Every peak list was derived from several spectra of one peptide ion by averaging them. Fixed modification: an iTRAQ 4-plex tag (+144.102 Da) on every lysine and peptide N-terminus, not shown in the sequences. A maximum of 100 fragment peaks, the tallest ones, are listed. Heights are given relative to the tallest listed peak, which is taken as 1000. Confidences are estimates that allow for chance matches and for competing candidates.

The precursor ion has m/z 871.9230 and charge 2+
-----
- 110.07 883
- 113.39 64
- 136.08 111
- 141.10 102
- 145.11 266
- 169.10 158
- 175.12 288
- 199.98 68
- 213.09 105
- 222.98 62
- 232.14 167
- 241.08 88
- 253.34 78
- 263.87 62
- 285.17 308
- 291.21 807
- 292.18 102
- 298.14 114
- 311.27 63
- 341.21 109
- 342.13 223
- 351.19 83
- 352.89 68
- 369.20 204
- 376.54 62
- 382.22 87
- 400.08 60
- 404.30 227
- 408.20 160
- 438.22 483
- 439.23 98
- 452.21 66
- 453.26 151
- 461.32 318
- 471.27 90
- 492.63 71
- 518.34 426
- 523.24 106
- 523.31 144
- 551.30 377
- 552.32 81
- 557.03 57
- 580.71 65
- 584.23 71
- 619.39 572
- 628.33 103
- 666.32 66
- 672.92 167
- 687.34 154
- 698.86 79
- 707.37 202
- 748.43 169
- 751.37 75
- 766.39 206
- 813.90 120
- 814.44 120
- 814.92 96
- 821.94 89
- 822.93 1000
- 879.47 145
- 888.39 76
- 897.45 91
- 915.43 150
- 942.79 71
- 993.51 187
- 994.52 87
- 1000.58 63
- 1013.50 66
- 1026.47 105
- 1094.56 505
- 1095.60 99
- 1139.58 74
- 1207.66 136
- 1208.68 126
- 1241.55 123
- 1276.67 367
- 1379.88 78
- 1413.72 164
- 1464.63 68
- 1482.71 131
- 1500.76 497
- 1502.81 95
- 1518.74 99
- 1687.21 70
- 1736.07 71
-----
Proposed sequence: SHS(ph)ITNMETGGLK (98%)
Mods: phosphorylation on S3 | Taxon: Mus musculus
Interpreted peaks:
110.07 immonium H
145.11 tag ion
232.14 b1
291.21 y1
341.21 a2
351.19 b2-H2O
369.20 b2
404.30 y2
438.22 b3-H3PO4
439.23 b3-H3PO4 isotope
461.32 y3
518.34 y4
551.30 b4-H3PO4
619.39 y5
707.37 y12-H3PO4^2
748.43 y6
766.39 b6-H3PO4
822.93 precursor-H3PO4^2
879.47 y7
993.51 y8
994.52 y8 isotope
1026.47 b8-H3PO4
1094.56 y9
1207.66 y10
1208.68 y10 isotope
1276.67 y11-H3PO4
1413.72 y12-H3PO4

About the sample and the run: Species: Mus musculus. Fragmentation by HCD.